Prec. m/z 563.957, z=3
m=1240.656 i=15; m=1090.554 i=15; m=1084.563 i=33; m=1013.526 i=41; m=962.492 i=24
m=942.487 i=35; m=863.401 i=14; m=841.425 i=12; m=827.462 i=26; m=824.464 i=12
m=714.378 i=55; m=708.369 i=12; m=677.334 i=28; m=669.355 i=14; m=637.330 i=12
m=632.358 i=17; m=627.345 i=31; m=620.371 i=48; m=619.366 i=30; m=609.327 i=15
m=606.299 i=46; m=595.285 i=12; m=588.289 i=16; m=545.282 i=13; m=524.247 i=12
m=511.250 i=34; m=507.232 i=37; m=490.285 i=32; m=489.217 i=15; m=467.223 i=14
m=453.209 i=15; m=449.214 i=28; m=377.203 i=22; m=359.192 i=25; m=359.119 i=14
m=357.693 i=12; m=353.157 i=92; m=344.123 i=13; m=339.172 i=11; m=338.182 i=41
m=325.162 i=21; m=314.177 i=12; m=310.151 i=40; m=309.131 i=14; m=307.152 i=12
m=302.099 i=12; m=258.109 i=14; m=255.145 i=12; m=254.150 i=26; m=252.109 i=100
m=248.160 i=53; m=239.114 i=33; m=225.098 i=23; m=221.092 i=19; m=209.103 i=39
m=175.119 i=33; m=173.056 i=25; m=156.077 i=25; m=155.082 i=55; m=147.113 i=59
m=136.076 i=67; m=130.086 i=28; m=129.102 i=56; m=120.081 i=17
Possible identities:
- [Carbamyl]-AHTPGVAADLSHIETK (confidence 99%)
Modified residues: carbamylation on the N-terminus
Elemental formula: C72H116N22O25
Calculated mass: 1688.8482 Da
Bond coverage: 14 of 15
Protein: Malate dehydrogenase, mitochondrial (MDH2, P40926)
Species: Homo sapiens
Fragment matches: y1 at 147.113, y2 at 248.160, y3 at 377.203, y4 at 490.285, y5 at 627.345, y5^2+ at 314.177, y6 at 714.378, y6^2+ at 357.693, y7 at 827.462, y8 at 942.487, y9 at 1013.526, y10 at 1084.563, y12 at 1240.656, y13^2+ at 669.355, b2 at 252.109, b3 at 353.157, b5 at 507.232, b6 at 606.299, b7 at 677.334, b7^2+ at 339.172, b9 at 863.401, y1-H2O at 129.102, y1-NH3 at 130.086, y3-H2O at 359.192, b5-H2O at 489.217, b6-H2O at 588.289, a3 at 325.162, internal PG at 155.082, internal SH at 225.098, internal HT at 239.114, internal PGV at 254.150, internal AAD at 258.109, internal LSH at 338.182, internal DLSH at 453.209, internal SHIE at 467.223, internal PGVAAD at 511.250

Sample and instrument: Taxonomy: Homo sapiens. Recorded for this sample: clinical group: histologically normal; time: adult; material: CD4+ T cells; extract: basic reversed-phase peptide fractionation; method: basic reversed-phase fractionation, LTQ Orbitrap Elite; fraction: 15. The peptide ions were fragmented by HCD.